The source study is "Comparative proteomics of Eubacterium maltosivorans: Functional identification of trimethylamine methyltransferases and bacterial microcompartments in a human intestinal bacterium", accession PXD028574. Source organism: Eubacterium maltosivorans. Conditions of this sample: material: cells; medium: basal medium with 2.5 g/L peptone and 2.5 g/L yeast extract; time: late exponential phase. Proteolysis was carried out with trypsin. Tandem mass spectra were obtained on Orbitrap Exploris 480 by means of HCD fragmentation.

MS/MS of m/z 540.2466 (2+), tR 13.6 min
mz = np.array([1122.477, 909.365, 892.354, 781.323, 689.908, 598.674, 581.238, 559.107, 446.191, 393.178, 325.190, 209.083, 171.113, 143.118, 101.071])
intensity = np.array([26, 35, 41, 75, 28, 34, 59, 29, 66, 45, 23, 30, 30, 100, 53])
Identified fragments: 101.071 imm. Q | 143.118 a2 | 171.113 b2 | 393.178 y3 | 446.191 y8-H2O(2+) | 581.238 y5 | 781.323 y7 | 892.354 y8-NH3 | 909.365 y8
Ranking:
1. GLQAEGMMDK	0.90
Modifications: none
Molecular formula: C43H74N12O16S2
Matched intensity: 75%
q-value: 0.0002
From protein: CsbD family protein (CPZ25_002860, A0A4P9C4G3)
Measured neutral mass: 1078.479 Da
Order taken from the database: G1-L2, A4-E5, G6-M7, M8-K10